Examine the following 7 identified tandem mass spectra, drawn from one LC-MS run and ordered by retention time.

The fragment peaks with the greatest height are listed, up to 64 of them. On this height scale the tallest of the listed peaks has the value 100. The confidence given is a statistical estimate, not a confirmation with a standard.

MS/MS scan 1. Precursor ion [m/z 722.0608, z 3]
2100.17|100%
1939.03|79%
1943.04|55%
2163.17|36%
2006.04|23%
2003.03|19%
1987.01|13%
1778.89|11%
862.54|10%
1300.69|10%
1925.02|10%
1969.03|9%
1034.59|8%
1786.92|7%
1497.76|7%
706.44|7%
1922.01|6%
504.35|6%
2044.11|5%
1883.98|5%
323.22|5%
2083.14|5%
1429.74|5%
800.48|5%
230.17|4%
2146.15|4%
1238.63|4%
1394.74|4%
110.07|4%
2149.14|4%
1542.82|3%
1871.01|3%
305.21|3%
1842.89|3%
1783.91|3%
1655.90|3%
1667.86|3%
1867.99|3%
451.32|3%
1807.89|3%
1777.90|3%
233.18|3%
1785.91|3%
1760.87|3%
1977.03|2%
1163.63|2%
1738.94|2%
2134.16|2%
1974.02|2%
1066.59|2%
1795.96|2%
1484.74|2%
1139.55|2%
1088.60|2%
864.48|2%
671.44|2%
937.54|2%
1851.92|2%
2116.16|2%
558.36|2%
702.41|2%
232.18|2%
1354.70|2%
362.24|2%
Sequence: (tmtpro)-GM(ox)IIEHEGDRPASK(tmtpro)
Confidence: very likely, 90%
Formula: C80[13C]14H156N22[15N]4O29S; Backbone bonds with an ion: 10 of 13
Peak annotations:
m/z 862.54: y5
m/z 1300.69: y9
m/z 1034.59: y7
m/z 706.44: y4
m/z 1429.74: y10
m/z 800.48: b5-CH4SO
m/z 1238.63: b9-CH4SO
m/z 1394.74: b10-CH4SO
m/z 110.07: H immonium
m/z 1542.82: y11
m/z 305.21: intact tag
m/z 1655.90: y12
m/z 451.32: y1
m/z 1785.91: y13-NH3
m/z 1163.63: y8
m/z 1738.94: y13-CH4SO
m/z 1066.59: b7-CH4SO
m/z 864.48: b5
m/z 671.44: b4-CH4SO
m/z 937.54: b6-CH4SO
m/z 558.36: b3-CH4SO
m/z 362.24: b1

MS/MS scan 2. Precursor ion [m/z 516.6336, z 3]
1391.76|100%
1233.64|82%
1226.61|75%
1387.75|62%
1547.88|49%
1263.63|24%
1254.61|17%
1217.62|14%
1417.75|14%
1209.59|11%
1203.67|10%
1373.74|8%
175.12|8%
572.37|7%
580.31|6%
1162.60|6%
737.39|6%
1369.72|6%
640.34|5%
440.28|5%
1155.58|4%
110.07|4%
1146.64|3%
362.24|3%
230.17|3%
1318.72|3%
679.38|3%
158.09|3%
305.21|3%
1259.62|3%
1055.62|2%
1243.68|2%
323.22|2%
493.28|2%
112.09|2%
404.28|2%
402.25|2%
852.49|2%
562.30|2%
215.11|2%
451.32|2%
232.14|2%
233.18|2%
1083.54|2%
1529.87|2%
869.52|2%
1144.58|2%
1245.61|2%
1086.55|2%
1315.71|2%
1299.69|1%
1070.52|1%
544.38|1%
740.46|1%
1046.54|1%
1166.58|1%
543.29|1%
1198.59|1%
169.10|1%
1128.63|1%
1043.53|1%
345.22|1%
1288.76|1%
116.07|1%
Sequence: (tmtpro)-GPLPAAPPAAPER
Confidence: very likely, 90%
Formula: C64[13C]7H115N17[15N]2O19; Backbone bonds with an ion: 7 of 12
Peak annotations:
m/z 1547.88: precursor
m/z 175.12: y1
m/z 572.37: b3
m/z 737.39: y7
m/z 640.34: y6
m/z 362.24: b1
m/z 158.09: y1-NH3
m/z 305.21: intact tag
m/z 112.09: R-NH3 immonium
m/z 544.38: a3
m/z 740.46: b5
m/z 543.29: y5

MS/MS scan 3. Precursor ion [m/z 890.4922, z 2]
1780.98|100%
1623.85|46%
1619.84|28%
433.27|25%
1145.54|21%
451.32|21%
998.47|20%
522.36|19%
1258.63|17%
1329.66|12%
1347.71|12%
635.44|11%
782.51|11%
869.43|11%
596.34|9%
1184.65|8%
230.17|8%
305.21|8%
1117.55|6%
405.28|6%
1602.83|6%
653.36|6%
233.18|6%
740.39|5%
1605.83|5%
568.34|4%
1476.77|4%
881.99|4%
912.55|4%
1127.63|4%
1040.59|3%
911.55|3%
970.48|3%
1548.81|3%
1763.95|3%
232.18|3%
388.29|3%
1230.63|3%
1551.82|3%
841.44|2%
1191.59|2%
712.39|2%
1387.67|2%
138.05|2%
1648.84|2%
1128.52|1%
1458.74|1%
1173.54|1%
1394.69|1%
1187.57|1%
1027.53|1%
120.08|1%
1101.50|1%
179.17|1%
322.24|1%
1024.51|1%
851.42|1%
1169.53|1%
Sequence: (tmtpro)-QYGSEEFLAK(tmtpro)
Confidence: near certain, 99%
Formula: C69[13C]14H128N14[15N]4O24; Backbone bonds with an ion: 9 of 9
Peak annotations:
m/z 433.27: b1
m/z 1145.54: b7
m/z 451.32: y1
m/z 998.47: b6
m/z 522.36: y2
m/z 1258.63: b8
m/z 1329.66: b9
m/z 1347.71: y9
m/z 635.44: y3
m/z 782.51: y4
m/z 869.43: b5
m/z 596.34: b2
m/z 1184.65: y8
m/z 305.21: intact tag
m/z 1117.55: a7
m/z 405.28: a1
m/z 653.36: b3
m/z 740.39: b4
m/z 568.34: a2
m/z 912.55: y5+i
m/z 1127.63: y7
m/z 1040.59: y6
m/z 911.55: y5
m/z 970.48: a6
m/z 1230.63: a8
m/z 841.44: a5
m/z 712.39: a4
m/z 1128.52: b7-NH3
m/z 120.08: F immonium
m/z 851.42: b5-H2O

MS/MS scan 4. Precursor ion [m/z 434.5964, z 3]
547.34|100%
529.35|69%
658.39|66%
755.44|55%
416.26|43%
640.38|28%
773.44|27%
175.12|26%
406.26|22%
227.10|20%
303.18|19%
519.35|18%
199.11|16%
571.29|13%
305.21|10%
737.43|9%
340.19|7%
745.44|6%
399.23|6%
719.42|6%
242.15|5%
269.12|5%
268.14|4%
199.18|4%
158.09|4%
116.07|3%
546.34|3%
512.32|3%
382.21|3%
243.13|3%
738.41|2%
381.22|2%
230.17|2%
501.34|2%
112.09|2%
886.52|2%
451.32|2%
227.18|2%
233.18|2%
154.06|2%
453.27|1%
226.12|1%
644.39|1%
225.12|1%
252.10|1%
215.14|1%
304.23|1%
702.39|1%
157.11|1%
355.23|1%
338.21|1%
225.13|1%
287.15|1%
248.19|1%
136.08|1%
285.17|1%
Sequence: (tmtpro)-ELPELLQR
Confidence: near certain, 99%
Formula: C52[13C]7H101N13[15N]2O17; Backbone bonds with an ion: 6 of 7
Peak annotations:
m/z 547.34: b2
m/z 529.35: y4
m/z 658.39: y5
m/z 755.44: y6
m/z 416.26: y3
m/z 640.38: y5-H2O
m/z 773.44: b4
m/z 175.12: y1
m/z 406.26: a1
m/z 227.10: internal PE
m/z 303.18: y2
m/z 519.35: a2
m/z 199.11: internal PE-CO
m/z 305.21: intact tag
m/z 737.43: y6-H2O
m/z 340.19: internal LPE
m/z 745.44: a4
m/z 399.23: y3-NH3
m/z 242.15: internal LQ
m/z 199.18: internal LL-CO
m/z 158.09: y1-NH3
m/z 512.32: y4-NH3
m/z 243.13: internal EL
m/z 738.41: y6-NH3
m/z 112.09: R-NH3 immonium
m/z 886.52: b5
m/z 227.18: internal LL
m/z 453.27: internal LPEL
m/z 644.39: b3
m/z 225.12: internal EL-H2O
m/z 215.14: internal EL-CO
m/z 157.11: y1-H2O
m/z 355.23: internal LLQ
m/z 285.17: y2-H2O

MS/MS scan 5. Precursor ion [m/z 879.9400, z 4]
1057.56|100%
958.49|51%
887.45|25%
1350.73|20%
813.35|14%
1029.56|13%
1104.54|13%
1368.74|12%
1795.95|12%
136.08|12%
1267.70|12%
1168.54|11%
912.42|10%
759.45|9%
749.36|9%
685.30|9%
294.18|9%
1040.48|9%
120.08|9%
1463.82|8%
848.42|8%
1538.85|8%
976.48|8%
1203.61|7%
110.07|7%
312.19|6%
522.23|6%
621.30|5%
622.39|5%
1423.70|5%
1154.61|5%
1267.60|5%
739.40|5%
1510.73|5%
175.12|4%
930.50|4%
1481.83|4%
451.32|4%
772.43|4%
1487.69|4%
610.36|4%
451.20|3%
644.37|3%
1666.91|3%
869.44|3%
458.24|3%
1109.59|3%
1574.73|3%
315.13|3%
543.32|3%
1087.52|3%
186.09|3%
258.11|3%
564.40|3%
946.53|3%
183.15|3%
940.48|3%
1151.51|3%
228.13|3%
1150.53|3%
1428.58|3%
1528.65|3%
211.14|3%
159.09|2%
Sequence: (tmtpro)-THTQDAVPLTLGQEFSGYVQQVQYAM(ox)ER
Confidence: near certain, 99%
Formula: C148[13C]7H239N39[15N]2O50S; Backbone bonds with an ion: 24 of 27
Peak annotations:
m/z 1057.56: b7
m/z 958.49: b6
m/z 887.45: b5
m/z 1350.73: b10-H2O
m/z 813.35: y6
m/z 1029.56: a7
m/z 1104.54: y9-CH4SO
m/z 1368.74: b10
m/z 1795.95: b14
m/z 136.08: Y immonium
m/z 1267.70: b9
m/z 1168.54: y9
m/z 912.42: y7
m/z 749.36: y6-CH4SO
m/z 685.30: y5
m/z 294.18: internal PLT-H2O
m/z 1040.48: y8
m/z 120.08: F immonium
m/z 1463.82: b11-H2O
m/z 848.42: y7-CH4SO
m/z 1538.85: b12
m/z 976.48: y8-CH4SO
m/z 1203.61: y10-CH4SO
m/z 110.07: H immonium
m/z 312.19: internal PLT
m/z 522.23: y4
m/z 621.30: y5-CH4SO
m/z 1423.70: y12-CH4SO
m/z 1154.61: b8
m/z 1267.60: y10
m/z 1510.73: y13-CH4SO
m/z 175.12: y1
m/z 930.50: a6
m/z 1481.83: b11
m/z 772.43: b4
m/z 1487.69: y12
m/z 610.36: internal PLTLGQ
m/z 451.20: y3
m/z 644.37: b3
m/z 1666.91: b13
m/z 869.44: b5-H2O
m/z 458.24: y4-CH4SO
m/z 1574.73: y13
m/z 315.13: internal QDA
m/z 543.32: b2
m/z 186.09: internal GQ
m/z 258.11: internal QE
m/z 183.15: internal PL-CO
m/z 940.48: b6-H2O
m/z 1151.51: y9-NH3
m/z 228.13: internal VQ
m/z 1150.53: y9-H2O
m/z 211.14: internal PL

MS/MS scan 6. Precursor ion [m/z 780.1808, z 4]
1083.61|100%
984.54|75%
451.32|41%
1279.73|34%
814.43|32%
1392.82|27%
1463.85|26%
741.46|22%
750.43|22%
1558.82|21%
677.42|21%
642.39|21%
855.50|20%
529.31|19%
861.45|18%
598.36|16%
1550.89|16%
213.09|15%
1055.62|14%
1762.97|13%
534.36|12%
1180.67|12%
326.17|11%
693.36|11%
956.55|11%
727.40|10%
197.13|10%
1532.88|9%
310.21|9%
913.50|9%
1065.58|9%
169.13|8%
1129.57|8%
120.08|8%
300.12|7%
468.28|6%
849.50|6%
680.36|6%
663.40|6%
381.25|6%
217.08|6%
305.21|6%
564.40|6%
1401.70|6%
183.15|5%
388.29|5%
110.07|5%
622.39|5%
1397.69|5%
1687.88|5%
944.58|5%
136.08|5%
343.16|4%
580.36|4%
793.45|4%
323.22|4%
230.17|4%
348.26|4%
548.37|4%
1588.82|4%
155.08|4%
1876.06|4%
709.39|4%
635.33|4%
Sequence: (tmtpro)-SHLVNEVPVLASPDLLSEVSEM(ox)K(tmtpro)
Confidence: near certain, 99%
Formula: C125[13C]14H231N29[15N]4O44S; Backbone bonds with an ion: 19 of 22
Peak annotations:
m/z 1083.61: b7
m/z 984.54: b6
m/z 451.32: y1
m/z 1279.73: b9
m/z 814.43: y4
m/z 1392.82: b10
m/z 1463.85: b11
m/z 741.46: b4
m/z 750.43: y4-CH4SO
m/z 642.39: b3
m/z 855.50: b5
m/z 529.31: b2
m/z 598.36: y2
m/z 1550.89: b12
m/z 213.09: internal PD
m/z 1055.62: a7
m/z 1762.97: b14
m/z 534.36: y2-CH4SO
m/z 1180.67: b8
m/z 326.17: internal EVP
m/z 956.55: a6
m/z 727.40: y3
m/z 197.13: internal VP
m/z 1532.88: b12-H2O
m/z 310.21: internal PVL
m/z 913.50: y5
m/z 1065.58: y7-CH4SO
m/z 169.13: internal VP-CO
m/z 1129.57: y7
m/z 300.12: internal SPD
m/z 468.28: internal PVLAS
m/z 849.50: y5-CH4SO
m/z 663.40: y3-CH4SO
m/z 381.25: internal PVLA
m/z 217.08: internal SE
m/z 305.21: intact tag
m/z 110.07: H immonium
m/z 343.16: internal VNE
m/z 1876.06: b15
m/z 709.39: y3-H2O

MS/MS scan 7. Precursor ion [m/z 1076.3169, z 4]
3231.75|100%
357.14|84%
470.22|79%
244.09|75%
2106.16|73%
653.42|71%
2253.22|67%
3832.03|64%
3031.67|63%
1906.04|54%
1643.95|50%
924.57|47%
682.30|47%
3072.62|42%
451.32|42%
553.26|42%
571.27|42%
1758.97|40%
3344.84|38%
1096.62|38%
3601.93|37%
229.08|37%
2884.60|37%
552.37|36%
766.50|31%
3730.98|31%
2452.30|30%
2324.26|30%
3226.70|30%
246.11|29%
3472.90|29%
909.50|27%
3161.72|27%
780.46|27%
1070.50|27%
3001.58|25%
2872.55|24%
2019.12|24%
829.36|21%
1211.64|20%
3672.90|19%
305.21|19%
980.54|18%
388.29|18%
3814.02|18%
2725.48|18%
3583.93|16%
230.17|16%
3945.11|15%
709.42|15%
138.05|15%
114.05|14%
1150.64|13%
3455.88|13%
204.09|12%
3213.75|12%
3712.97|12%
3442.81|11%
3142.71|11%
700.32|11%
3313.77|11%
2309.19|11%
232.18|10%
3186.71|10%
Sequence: (ac)-ADQLTEEQIAEFK(tmtpro)EAFSLFDK(tmtpro)DGDGTITTK(tmtpro)
Confidence: near certain, 99%
Formula: C173[13C]21H304N38[15N]6O64; Backbone bonds with an ion: 23 of 29
Peak annotations:
m/z 357.14: b3
m/z 470.22: b4
m/z 244.09: internal DQ
m/z 2106.16: y14
m/z 653.42: y3
m/z 2253.22: y15
m/z 1906.04: y12
m/z 1643.95: y10
m/z 924.57: y6
m/z 682.30: b6-H2O
m/z 451.32: y1
m/z 553.26: b5-H2O
m/z 571.27: b5
m/z 1758.97: y11
m/z 1096.62: y8
m/z 229.08: b2
m/z 552.37: y2
m/z 766.50: y4
m/z 2324.26: y16
m/z 3161.72: y20
m/z 780.46: internal AEFK(tmtpro)
m/z 1070.50: b9
m/z 2019.12: y13
m/z 829.36: b7
m/z 1211.64: y9
m/z 305.21: intact tag
m/z 709.42: internal EFK(tmtpro)
m/z 114.05: b1
m/z 3455.88: y23-H2O
m/z 700.32: b6

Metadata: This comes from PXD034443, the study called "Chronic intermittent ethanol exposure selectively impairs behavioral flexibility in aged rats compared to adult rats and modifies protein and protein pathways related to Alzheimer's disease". Source species: Rattus norvegicus. The sample: material: hippocampus; time: aged (70 weeks old at start); tmt mix: ethanol gavage and water gavage rats; fraction: 24. The digesting enzyme was trypsin. Source instrument: Q Exactive HF.